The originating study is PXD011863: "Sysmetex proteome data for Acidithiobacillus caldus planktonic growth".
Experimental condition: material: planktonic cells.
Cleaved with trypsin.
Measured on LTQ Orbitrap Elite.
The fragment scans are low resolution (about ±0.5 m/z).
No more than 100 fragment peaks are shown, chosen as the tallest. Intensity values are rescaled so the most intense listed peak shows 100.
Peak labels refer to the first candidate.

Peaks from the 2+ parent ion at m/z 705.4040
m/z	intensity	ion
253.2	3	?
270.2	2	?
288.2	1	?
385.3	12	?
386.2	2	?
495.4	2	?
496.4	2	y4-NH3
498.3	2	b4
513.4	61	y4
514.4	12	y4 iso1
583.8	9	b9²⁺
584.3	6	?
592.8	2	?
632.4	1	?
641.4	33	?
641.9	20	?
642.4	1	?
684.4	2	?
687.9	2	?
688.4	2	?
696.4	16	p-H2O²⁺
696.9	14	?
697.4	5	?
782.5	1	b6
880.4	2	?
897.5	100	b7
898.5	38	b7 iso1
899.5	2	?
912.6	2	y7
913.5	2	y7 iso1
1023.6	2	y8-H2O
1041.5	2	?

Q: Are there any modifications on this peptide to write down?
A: No.

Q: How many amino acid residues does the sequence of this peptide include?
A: Number of residues: 11.

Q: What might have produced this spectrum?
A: LVREHFDLRPK 0.99

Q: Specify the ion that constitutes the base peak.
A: m/z: 897.5 | Ion: b7 | Description: the first 7 residues (LVREHFD), charge 1+